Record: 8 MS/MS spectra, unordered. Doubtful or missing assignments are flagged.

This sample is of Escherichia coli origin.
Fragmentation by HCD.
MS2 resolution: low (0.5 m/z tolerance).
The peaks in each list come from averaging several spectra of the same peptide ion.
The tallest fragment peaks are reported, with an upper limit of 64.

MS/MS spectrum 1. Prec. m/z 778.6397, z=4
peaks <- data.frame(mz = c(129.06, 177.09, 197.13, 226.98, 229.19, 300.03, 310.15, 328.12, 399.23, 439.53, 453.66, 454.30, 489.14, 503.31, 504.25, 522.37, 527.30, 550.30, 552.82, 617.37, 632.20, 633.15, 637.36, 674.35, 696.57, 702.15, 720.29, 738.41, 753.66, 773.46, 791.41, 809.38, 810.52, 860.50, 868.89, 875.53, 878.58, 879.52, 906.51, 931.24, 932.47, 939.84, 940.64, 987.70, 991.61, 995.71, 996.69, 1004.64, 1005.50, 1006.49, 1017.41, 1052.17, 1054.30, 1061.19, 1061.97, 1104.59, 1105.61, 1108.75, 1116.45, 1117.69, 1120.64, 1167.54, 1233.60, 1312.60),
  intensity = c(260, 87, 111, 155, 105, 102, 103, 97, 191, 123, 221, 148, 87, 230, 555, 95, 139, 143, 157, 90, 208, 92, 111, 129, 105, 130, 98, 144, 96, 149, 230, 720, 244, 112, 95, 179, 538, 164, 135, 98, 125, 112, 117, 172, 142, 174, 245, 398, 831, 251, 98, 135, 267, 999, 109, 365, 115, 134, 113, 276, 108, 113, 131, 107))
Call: VAEIHSTAPVVEEDEEKQEIVFKPETAS
Reliability: 99%
Fragment annotation: y2+ at 177.09, b3+ at 300.03, b9++ at 453.66, b10++ at 503.31, y5+ at 504.25, b5+ at 550.30, b11++ at 552.82, b12++ at 617.37, y6+ at 632.20, y6+ isotope at 633.15, b6+ at 637.36, b7-H2O+ at 720.29, b7+ at 738.41, b8-H2O+ at 791.41, b8+ at 809.38, b8+ isotope at 810.52, b16++ at 868.89, y15++ at 875.53, y8+ at 878.58, y8+ isotope at 879.52, b9+ at 906.51, b17++ at 932.47, y9+ at 991.61, b18++ at 996.69, y17++ at 1004.64, b10+ at 1005.50, b10+ isotope at 1006.49, b19-H2O++ at 1052.17, y18++ at 1054.30, b19++ at 1061.19, b11+ at 1104.59, b11+ isotope at 1105.61, b20-H2O++ at 1108.75, b20++ at 1117.69, y10+ at 1120.64, b21++ at 1167.54, b12+ at 1233.60

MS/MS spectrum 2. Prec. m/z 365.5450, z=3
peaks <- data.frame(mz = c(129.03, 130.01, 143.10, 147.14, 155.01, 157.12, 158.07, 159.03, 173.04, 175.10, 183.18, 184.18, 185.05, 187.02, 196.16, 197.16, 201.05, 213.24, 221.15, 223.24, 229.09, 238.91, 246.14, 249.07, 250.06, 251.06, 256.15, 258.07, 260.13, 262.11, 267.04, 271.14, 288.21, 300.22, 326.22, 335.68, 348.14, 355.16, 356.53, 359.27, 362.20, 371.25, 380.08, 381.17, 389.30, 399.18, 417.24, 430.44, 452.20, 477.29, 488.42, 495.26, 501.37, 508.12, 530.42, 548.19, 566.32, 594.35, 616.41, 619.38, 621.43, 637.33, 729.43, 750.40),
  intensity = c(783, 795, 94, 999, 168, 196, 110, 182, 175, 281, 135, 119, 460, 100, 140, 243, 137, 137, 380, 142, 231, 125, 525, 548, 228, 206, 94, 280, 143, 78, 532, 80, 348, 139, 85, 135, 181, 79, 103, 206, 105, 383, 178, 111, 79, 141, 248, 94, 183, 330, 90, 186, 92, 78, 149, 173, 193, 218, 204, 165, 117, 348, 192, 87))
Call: VEHIDAALVK
Reliability: 99%
Fragment annotation: y1-H2O+ at 129.03, y1+ at 147.14, b2+ at 229.09, y2+ at 246.14, b3-H2O+ at 348.14, y3+ at 359.27, y4+ at 430.44, y5+ at 501.37, b5+ at 594.35, y6+ at 616.41, y7+ at 729.43

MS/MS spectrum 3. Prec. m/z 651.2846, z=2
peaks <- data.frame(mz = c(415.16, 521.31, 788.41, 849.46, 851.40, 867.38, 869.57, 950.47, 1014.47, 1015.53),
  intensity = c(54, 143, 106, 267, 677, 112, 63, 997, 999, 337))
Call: TWYM[Oxidation]SVNTHF
Reliability: 60%
Fragment annotation: y7+ at 851.40, y8+ at 1014.47, y8+ isotope at 1015.53

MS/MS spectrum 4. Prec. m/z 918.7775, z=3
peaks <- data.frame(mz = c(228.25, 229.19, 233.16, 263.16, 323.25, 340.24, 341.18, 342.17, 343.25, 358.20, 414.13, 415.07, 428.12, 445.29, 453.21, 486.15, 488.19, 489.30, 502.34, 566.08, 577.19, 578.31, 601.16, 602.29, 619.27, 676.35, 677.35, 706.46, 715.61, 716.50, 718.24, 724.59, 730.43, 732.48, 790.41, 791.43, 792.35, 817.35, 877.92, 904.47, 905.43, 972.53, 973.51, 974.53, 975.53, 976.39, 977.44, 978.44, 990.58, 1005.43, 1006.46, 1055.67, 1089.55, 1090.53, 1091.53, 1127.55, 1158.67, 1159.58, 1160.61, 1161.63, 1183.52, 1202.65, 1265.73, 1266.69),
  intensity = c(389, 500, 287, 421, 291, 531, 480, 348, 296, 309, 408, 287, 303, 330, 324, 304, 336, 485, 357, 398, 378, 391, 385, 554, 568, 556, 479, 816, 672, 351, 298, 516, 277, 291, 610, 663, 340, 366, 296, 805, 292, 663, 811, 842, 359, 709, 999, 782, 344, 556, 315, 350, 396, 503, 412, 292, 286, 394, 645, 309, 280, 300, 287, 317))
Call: SDDAVGGN[Deamidated]AMAVASLEFITPTPFISDK
Reliability: 90%
Fragment annotation: b5+ at 488.19, b7+ at 602.29, y6+ at 706.46, y8+ at 904.47, y8+ isotope at 905.43, b20++ at 974.53, b11+ at 990.58, y9+ at 1005.43, y9+ isotope at 1006.46, b12+ at 1089.55, b13+ at 1160.61, b13+ isotope at 1161.63, y23++ at 1183.52, y11+ at 1265.73

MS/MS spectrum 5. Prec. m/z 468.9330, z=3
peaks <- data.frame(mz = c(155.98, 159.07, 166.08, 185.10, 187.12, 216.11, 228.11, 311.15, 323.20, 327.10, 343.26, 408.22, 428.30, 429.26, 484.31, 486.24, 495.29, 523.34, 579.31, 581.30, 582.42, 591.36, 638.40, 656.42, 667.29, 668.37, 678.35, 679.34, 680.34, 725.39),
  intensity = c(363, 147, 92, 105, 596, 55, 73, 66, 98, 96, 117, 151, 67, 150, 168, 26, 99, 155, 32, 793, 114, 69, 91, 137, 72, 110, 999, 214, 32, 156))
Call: TLLTQVAPPGVTAH
Reliability: 90%
Fragment annotation: y1+ at 155.98, a2+ at 187.12, b4+ at 429.26, y5+ at 484.31, y6+ at 581.30, y6+ isotope at 582.42, b6-H2O+ at 638.40, b6+ at 656.42, y7+ at 678.35, y7+ isotope at 679.34

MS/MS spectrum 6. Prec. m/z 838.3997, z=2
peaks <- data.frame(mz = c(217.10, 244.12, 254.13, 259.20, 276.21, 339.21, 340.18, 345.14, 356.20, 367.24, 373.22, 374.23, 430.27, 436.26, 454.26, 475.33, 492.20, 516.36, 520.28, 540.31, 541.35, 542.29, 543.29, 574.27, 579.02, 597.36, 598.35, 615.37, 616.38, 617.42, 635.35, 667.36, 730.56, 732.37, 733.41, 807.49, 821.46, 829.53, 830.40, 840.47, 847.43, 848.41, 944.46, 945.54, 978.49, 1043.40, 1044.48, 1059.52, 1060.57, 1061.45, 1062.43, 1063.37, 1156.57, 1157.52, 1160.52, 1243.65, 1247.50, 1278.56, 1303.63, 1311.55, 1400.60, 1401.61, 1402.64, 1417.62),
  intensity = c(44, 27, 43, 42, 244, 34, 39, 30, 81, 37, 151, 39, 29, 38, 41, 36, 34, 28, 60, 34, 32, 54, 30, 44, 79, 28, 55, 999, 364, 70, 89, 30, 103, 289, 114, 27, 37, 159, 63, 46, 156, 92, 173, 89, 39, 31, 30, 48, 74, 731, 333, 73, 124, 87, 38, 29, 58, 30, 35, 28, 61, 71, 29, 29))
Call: SERFPN[Deamidated]DVDPIETR
Reliability: 99%
Fragment annotation: b2+ at 217.10, y2-NH3+ at 259.20, y2+ at 276.21, a3+ at 345.14, b3-NH3+ at 356.20, b3+ at 373.22, b3+ isotope at 374.23, a4+ at 492.20, b4+ at 520.28, y5-H2O+ at 597.36, y5-NH3+ at 598.35, y5+ at 615.37, y5+ isotope at 616.38, y12++ or y6+ at 730.56, b6+ at 732.37, b6+ isotope at 733.41, b7+ at 847.43, b7+ isotope at 848.41, y8+ at 944.46, y8+ isotope at 945.54, b9-H2O+ at 1043.40, y9+ at 1059.52, b9+ at 1061.45, b9+ isotope at 1062.43, y10+ at 1156.57, y10+ isotope at 1157.52, a11+ at 1243.65, y11+ at 1303.63, b12+ at 1400.60

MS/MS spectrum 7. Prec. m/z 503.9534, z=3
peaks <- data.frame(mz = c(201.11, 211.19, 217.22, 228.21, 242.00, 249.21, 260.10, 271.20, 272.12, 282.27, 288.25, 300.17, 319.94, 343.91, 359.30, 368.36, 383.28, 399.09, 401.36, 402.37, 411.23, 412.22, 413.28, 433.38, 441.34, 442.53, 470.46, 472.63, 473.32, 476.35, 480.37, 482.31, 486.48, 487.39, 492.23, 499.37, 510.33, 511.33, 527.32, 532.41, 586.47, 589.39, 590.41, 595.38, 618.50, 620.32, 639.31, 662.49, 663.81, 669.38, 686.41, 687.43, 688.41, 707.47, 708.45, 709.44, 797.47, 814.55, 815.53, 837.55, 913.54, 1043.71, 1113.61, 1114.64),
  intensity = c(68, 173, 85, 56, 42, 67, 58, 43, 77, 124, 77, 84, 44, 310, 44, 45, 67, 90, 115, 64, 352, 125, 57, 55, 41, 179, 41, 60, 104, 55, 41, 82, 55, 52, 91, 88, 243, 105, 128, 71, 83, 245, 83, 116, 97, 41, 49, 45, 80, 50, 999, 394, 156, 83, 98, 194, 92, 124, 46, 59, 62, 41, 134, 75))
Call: SVPLAEVQPGMLLR
Reliability: 99%
Fragment annotation: y2-NH3+ at 271.20, y2+ at 288.25, y6++ at 343.91, y3-H2O+ at 383.28, y3+ at 401.36, y4+ at 532.41, y5+ at 589.39, y5+ isotope at 590.41, y12++ at 662.49, y6-NH3+ at 669.38, y6+ at 686.41, y6+ isotope at 687.43, y7-NH3+ at 797.47, y7+ at 814.55, y7+ isotope at 815.53, y8+ at 913.54, y10+ at 1113.61, y10+ isotope at 1114.64

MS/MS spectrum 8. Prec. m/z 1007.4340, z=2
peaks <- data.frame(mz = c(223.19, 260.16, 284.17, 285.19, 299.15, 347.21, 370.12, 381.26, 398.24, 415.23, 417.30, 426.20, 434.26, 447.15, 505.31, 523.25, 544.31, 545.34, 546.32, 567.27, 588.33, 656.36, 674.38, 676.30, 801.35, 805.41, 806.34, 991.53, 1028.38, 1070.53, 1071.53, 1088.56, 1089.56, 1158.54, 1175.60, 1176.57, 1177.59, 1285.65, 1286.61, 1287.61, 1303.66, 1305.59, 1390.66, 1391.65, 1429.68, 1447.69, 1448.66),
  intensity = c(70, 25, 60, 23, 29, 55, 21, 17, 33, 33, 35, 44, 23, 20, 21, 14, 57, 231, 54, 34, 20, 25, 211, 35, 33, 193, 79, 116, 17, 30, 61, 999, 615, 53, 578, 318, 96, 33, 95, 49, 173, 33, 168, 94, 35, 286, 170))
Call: YSNSN[Deamidated]GSQSPWMEEQIR
Reliability: 98%
Fragment annotation: a2+ at 223.19, b3-H2O+ at 347.21, y3-H2O+ at 398.24, b4-H2O+ at 434.26, y4+ at 545.34, y4+ isotope at 546.32, b5+ at 567.27, y9++ at 588.33, y5-H2O+ at 656.36, y5+ at 674.38, y6+ at 805.41, y6+ isotope at 806.34, y7+ at 991.53, y8-H2O+ at 1070.53, y8-NH3+ at 1071.53, y8+ at 1088.56, y8+ isotope at 1089.56, y9-NH3+ at 1158.54, y9+ at 1175.60, y9+ isotope at 1176.57, y10-H2O+ at 1285.65, y10-NH3+ at 1286.61, y10-NH3+ isotope at 1287.61, y10+ at 1303.66, y11+ at 1390.66, y11+ isotope at 1391.65, y12-H2O+ at 1429.68, y12+ at 1447.69, y12+ isotope at 1448.66